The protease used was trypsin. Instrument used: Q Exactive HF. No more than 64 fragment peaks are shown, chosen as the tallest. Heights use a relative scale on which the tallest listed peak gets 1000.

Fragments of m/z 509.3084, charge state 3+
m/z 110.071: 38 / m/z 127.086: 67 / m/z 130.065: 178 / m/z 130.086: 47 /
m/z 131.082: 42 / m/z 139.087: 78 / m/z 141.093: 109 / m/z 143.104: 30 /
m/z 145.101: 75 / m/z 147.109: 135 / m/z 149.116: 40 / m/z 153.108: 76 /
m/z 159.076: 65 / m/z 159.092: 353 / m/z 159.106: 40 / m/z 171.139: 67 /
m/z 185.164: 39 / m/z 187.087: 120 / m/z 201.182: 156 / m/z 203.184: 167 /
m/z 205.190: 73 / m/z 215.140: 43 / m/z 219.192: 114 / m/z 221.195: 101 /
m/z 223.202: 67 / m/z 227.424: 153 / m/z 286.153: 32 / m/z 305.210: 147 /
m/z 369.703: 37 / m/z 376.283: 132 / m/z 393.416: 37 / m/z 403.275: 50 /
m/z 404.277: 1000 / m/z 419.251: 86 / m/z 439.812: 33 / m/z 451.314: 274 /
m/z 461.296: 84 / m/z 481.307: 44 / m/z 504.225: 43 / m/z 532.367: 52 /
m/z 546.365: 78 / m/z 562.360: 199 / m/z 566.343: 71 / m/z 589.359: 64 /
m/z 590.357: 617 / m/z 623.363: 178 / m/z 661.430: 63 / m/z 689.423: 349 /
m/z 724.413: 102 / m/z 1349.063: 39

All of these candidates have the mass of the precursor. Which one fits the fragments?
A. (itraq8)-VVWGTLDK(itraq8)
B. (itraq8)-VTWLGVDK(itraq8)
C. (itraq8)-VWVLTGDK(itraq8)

Candidate C. b and y ion matches: 5 for A, 3 for B and 8 for C.

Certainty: 99%
Marked peaks:
404.277: b1
590.357: b2
159.092: immonium W
689.423: b3
451.314: y1
562.360: a2
623.363: y3
305.210: tag ion
376.283: a1
724.413: y4
419.251: y5²⁺
566.343: y2
159.076: internal TG
661.430: a3
131.082: internal TG-CO
286.153: internal WV